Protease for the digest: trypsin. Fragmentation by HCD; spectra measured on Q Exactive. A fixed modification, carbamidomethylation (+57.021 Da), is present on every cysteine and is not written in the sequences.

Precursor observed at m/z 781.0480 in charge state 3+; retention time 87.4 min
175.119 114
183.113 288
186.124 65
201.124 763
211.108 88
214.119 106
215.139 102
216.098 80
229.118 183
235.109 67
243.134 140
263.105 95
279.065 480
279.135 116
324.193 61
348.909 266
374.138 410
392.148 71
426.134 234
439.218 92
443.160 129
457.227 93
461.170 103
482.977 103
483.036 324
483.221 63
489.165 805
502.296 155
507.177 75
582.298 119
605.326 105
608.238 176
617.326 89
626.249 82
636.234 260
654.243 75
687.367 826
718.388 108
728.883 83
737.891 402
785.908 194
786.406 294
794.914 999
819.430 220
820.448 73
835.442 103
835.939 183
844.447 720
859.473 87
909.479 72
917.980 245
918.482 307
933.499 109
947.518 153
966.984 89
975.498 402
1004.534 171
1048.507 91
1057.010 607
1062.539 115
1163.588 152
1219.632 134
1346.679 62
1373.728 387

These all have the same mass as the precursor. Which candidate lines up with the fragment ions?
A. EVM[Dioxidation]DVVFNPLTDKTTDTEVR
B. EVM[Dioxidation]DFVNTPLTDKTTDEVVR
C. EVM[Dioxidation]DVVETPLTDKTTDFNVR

Chosen: B (EVM[Dioxidation]DFVNTPLTDKTTDEVVR).

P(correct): 90%
Interpreted peaks: y14^2 = 794.914, y12^2 = 687.367, b4-H2O = 489.165, a2 = 201.124, y15^2 = 844.447, y18^2 = 1057.010, M[Dioxidation]D internal = 279.065, b3-H2O = 374.138, y17^2 = 975.498, y13^2 = 737.891, y12 = 1373.728, y16^2 M+1 = 918.482, y14-NH3^2 = 786.406, b5-H2O = 636.234, y16^2 = 917.980, M[Dioxidation]DF internal = 426.134, y14-H2O^2 = 785.908, y15-NH3^2 = 835.939, b2 = 229.118, y4 = 502.296, y8 = 947.518, y10 = 1163.588, y10^2 = 582.298, y9 = 1062.539, y1 = 175.119, VN internal = 214.119, y15-H2O^2 = 835.442, LT internal = 215.139, VM[Dioxidation] internal = 263.105, y17-NH3^2 = 966.984, y5 = 617.326, b2-H2O = 211.108, y13-H2O^2 = 728.883, a5 = 626.249, NT internal = 216.098, b4 = 507.177, b5 = 654.243, b3 = 392.148, VM[Dioxidation]-CO internal = 235.109, VN-CO internal = 186.124